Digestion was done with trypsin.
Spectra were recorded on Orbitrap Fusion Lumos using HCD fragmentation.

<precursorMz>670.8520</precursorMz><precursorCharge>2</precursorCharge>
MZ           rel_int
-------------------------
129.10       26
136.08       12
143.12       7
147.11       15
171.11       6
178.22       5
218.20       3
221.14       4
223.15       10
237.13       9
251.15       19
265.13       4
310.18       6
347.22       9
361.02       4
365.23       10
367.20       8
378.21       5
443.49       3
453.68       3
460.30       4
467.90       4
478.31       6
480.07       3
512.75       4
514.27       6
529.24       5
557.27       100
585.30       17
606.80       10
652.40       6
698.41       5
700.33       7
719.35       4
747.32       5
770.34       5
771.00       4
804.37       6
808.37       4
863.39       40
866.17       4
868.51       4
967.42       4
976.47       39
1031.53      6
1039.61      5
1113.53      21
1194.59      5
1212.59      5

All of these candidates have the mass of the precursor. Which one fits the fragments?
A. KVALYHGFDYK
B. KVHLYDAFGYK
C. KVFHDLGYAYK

B (KVHLYDAFGYK). Matched b and y ions by option: 8 for A, 16 for B and 8 for C.

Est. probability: 0.99
Explained peaks: 129.10 y1-H2O | 136.08 imm Y | 147.11 y1 | 223.15 internal-HL-CO | 237.13 internal-VH | 251.15 internal-HL | 310.18 y2 | 347.22 b3-H2O | 365.23 b3 | 367.20 y3 | 460.30 b4-H2O | 478.31 b4 | 514.27 y4 | 529.24 internal-HLYD | 557.27 y9^2 | 585.30 y5 | 606.80 y10^2 | 700.33 y6 | 863.39 y7 | 976.47 y8 | 1031.53 b9 | 1113.53 y9 | 1194.59 b10 | 1212.59 y10